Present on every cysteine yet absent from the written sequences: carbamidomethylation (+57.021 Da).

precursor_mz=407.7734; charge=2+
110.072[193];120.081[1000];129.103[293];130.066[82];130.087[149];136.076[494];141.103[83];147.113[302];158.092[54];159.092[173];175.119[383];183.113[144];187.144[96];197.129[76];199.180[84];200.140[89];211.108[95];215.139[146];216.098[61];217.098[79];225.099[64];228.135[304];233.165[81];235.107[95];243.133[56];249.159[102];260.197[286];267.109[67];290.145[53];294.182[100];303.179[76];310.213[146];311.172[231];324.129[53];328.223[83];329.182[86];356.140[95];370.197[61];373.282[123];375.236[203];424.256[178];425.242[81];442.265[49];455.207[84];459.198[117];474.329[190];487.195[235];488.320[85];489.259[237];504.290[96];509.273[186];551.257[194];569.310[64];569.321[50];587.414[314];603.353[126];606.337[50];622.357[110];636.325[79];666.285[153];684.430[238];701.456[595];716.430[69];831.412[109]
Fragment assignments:
  129.103 y(1)-H2O
  130.087 y(1)-NH3
  147.113 y(1)
  200.140 a(2)
  211.108 b(2)-NH3
  228.135 b(2)
  260.197 y(2)
  310.213 internal LTI-H2O
  311.172 internal NLT-H2O
  328.223 internal LTI
  329.182 internal NLT
  373.282 y(3)
  424.256 b(4)-H2O
  425.242 b(4)-NH3
  442.265 b(4)
  474.329 y(4)
  587.414 y(5)
  684.430 y(6)-NH3
  701.456 y(6)
Rank 1: INLTILK - confident
Formula: C38H71N9O10
Mass error: -0.2 ppm
Explained intensity: 38%
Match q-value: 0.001
Organism: Trypanosoma brucei
Observed mass: 813.532 Da
Stretches of unproven order: none

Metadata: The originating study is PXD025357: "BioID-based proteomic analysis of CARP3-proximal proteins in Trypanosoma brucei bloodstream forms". Species of origin: Trypanosoma brucei. Peptides were produced with trypsin as the protease. Source instrument: Q Exactive. Note that fragments of known charge are reported as if singly charged.